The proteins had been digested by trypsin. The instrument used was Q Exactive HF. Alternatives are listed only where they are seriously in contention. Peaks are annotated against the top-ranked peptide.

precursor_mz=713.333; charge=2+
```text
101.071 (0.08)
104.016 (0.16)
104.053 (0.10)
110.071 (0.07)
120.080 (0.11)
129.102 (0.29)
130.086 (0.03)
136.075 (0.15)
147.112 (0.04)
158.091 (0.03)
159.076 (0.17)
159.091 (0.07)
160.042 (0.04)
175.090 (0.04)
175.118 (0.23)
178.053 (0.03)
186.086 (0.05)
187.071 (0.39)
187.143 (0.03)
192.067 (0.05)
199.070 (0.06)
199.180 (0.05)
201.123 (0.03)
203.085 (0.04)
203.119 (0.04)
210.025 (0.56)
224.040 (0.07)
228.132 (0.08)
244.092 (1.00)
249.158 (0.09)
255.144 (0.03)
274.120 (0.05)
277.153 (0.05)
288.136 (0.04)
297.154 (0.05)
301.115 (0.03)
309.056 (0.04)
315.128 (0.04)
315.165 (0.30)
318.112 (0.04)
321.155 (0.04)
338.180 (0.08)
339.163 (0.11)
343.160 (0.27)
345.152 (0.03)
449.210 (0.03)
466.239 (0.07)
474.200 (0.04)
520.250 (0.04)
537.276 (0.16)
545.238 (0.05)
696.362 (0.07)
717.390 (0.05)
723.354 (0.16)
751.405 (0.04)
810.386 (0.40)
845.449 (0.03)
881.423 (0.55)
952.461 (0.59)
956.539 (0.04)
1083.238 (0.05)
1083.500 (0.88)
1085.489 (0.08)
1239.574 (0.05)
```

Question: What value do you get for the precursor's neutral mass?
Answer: (m/z − 1.00728) × 2 = 1424.651 Da.

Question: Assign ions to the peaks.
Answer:
* 101.071 = imm(Q)
* 104.053 = imm(M)
* 136.075 = imm(Y)
* 158.091 = y1-NH3
* 159.076 = a2
* 159.091 = imm(W)
* 175.090 = int. MA-CO
* 175.118 = y1
* 187.071 = b2
* 203.085 = int. MA
* 228.132 = int. AGV
* 244.092 = b3
* 274.120 = int. SW
* 288.136 = int. GVM
* 315.165 = a4
* 321.155 = y2-NH3
* 338.180 = y2
* 343.160 = b4
* 345.152 = int. ASW
* 449.210 = y3-NH3
* 466.239 = y3
* 474.200 = b5
* 520.250 = y4-NH3
* 537.276 = y4
* 545.238 = b6
* 723.354 = y5
* 810.386 = y6
* 881.423 = y7
* 952.461 = y8
* 1083.500 = y9

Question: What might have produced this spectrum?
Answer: DAGVMAASWAQYR [0.99]

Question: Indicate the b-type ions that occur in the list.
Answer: b2, b3, b4, b5 and b6.

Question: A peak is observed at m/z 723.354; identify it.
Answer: The peak at m/z 723.354 comes from y5, that is, the last 5 residues (WAQYR), charge 1+.

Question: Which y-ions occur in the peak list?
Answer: y1, y2, y3, y4, y5, y6, y7, y8 and y9.

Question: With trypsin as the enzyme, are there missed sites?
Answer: No missed cleavages.